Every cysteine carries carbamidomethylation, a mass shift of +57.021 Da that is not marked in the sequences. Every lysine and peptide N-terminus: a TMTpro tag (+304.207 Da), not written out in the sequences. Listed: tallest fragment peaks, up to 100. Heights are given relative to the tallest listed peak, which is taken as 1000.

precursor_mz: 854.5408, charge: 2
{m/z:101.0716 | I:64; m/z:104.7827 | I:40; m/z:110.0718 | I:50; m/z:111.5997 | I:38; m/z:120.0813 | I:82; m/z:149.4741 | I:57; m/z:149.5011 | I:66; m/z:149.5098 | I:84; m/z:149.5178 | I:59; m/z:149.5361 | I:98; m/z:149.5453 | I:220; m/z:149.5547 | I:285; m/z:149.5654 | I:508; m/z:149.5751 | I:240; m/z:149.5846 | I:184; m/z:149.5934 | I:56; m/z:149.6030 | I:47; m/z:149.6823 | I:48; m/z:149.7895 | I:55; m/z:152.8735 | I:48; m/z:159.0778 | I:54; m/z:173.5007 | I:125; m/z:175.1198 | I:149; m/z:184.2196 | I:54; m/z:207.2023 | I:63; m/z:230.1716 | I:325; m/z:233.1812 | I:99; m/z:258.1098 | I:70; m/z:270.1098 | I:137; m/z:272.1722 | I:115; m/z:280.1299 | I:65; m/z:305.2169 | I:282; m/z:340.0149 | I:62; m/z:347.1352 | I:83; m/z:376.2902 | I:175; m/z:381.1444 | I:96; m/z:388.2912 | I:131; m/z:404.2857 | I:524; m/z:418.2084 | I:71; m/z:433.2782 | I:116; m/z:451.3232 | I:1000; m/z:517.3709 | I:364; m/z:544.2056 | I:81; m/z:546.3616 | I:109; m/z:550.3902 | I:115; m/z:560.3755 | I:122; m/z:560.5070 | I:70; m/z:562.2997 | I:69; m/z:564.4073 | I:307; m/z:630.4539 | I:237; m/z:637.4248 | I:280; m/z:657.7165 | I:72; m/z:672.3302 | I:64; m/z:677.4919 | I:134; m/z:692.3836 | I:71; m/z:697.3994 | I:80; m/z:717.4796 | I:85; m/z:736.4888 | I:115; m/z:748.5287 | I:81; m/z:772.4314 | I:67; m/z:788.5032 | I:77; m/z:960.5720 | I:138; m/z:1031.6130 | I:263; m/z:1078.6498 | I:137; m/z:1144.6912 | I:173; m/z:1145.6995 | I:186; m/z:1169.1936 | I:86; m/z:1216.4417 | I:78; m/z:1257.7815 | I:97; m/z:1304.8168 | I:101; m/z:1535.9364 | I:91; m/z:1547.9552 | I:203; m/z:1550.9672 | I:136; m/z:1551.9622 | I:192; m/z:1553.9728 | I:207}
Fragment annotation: y1 +K = 451.3232 | y2 +L = 564.4073 | y8 = 1304.8168 | b1 +V = 404.2857 | b2 +R = 560.3755 | b4 +EV = 788.5032 | b7 +RAQ(deam) = 1144.6912 | b8 +L = 1257.7815 | a1 = 376.2902 | whole tag = 305.2169 | b7 iso1 = 1145.6995
Match: VREVRAQ(deam)LK
Assignment confidence: tentative, 55%
Could also be: VR(cit)EVRAQLK, speculative, 10%; anything else, speculative, 35%
Same sequence; the site is what is uncertain.
Precursor neutral mass: 1707.067 Da

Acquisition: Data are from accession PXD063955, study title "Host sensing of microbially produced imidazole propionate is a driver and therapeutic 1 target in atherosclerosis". Sample organism: Mus musculus. Digestion: trypsin. Spectra from Orbitrap Fusion, fragmentation method HCD.